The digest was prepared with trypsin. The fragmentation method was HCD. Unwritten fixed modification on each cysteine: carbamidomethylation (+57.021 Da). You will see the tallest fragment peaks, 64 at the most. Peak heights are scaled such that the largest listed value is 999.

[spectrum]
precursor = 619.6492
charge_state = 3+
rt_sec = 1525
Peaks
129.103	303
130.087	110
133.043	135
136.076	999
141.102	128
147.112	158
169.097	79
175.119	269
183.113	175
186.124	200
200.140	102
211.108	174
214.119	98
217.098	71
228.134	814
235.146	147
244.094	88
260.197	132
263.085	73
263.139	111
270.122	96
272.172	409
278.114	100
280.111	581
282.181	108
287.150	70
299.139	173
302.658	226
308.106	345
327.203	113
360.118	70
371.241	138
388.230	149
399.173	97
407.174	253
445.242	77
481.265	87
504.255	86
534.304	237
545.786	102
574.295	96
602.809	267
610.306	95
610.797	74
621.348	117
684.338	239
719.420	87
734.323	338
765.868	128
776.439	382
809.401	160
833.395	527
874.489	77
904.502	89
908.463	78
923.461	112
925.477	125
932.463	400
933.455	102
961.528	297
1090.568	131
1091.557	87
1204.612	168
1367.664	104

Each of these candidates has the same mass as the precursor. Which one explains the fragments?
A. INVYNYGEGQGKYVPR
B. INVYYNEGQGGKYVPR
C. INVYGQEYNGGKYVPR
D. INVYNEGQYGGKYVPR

B, peptide INVYYNEGQGGKYVPR. Match counts for b and y ions: 14 for A, 19 for B, 12 for C and 12 for D.

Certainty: firm
Ion assignments:
175.119 → y1
272.172 → y2
371.241 → y3
186.124 → y3^2+
534.304 → y4
719.420 → y6
776.439 → y7
904.502 → y8
961.528 → y9
481.265 → y9^2+
1090.568 → y10
545.786 → y10^2+
1204.612 → y11
602.809 → y11^2+
1367.664 → y12
684.338 → y12^2+
765.868 → y13^2+
228.134 → b2
327.203 → b3
211.108 → b2-NH3
833.395 → b15-NH3^2+
200.140 → a2
214.119 → int NV
235.146 → int VY-CO
244.094 → int NE
263.139 → int VY
278.114 → int YN
136.076 → immonium Y